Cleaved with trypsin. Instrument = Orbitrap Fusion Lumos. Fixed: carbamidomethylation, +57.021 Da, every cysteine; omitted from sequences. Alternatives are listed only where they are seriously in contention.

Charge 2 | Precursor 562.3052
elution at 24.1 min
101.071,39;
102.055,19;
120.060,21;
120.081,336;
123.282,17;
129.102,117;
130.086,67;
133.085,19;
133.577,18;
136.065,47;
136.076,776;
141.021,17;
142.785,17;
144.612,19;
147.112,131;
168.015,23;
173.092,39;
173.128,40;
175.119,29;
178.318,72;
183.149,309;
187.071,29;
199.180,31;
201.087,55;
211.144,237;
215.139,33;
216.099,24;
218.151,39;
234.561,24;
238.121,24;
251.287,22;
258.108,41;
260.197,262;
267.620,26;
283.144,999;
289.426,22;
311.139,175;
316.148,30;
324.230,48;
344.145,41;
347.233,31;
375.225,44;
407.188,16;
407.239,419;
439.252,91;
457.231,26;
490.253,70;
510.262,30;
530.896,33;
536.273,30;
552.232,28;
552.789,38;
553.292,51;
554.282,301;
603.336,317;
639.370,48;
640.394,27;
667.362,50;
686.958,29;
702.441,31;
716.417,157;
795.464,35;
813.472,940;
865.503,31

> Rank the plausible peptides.
YFPIIDDLK
Reliability: firm, 99%

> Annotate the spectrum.
y1 at 147.112, y2 at 260.197, y3 at 375.225, y4 at 490.253, y5 at 603.336, y6 at 716.417, y7 at 813.472, y7 2+ at 407.239, b2 at 311.139, y1-H2O at 129.102, y1-NH3 at 130.086, y7-H2O at 795.464, a2 at 283.144, int(PI-CO) at 183.149, int(PI) at 211.144, int(PII) at 324.230, int(IDD) at 344.145, int(PIID) at 439.252, int(IIDD) at 457.231, int(PIIDD) at 554.282, int(PIIDDL) at 667.362, imm. F at 120.081, imm. Y at 136.076

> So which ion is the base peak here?
The identity of the m/z 283.144 peak is a2: the first 2 residues (YF), charge 1+, minus CO.

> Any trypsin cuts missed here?
No missed sites.

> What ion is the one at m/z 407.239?
m/z 407.239 represents y7 2+, namely the last 7 residues (PIIDDLK), charge 2+.